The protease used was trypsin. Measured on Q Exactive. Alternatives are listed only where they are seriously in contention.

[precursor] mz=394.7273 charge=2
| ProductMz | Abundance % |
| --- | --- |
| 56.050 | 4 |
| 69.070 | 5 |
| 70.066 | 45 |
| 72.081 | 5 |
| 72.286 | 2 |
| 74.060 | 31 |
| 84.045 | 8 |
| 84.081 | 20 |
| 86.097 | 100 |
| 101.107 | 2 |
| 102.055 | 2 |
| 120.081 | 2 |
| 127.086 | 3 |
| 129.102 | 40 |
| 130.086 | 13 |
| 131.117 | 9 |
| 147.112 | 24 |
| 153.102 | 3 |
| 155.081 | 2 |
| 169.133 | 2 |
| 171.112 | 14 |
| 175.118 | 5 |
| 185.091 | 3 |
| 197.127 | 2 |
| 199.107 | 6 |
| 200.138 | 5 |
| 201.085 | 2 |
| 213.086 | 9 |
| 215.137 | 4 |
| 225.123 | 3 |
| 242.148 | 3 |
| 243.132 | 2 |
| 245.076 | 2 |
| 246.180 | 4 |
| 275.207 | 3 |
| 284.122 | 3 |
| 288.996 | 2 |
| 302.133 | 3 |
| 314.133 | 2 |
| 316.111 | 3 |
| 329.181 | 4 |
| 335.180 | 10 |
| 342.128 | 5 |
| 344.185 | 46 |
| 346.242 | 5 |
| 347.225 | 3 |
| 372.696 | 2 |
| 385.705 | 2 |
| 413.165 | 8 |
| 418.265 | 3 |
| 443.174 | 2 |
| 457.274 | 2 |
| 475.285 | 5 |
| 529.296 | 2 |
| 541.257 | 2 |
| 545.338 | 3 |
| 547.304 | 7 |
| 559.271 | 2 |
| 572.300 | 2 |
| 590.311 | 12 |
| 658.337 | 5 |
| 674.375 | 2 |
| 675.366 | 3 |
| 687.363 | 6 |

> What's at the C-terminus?
It is lysine (K).

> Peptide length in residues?
Number of residues: 7.

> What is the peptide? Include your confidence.
IQEATVK
Estimated confidence: 99%

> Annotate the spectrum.
immonium V at 72.08; immonium T at 74.06; immonium E-H2O at 84.05; immonium K-NH3 at 84.08; immonium L/I at 86.10; immonium K at 101.11; immonium E at 102.06; y1-H2O at 129.10; y1-NH3 at 130.09; y1 at 147.11; b2-NH3 at 225.12; b2 at 242.15; y2 at 246.18; internal EAT-H2O at 284.12; internal EAT at 302.13; y6-H2O++ at 329.18; y3 at 347.23; y4 at 418.27; y5-H2O at 529.30; y5 at 547.30; y6-NH3 at 658.34; y6 at 675.37

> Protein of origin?
Putative nitrite oxidoreductase, membrane subunit (NITMOv2_0740, A0A0K2G877), residues 79 to 85.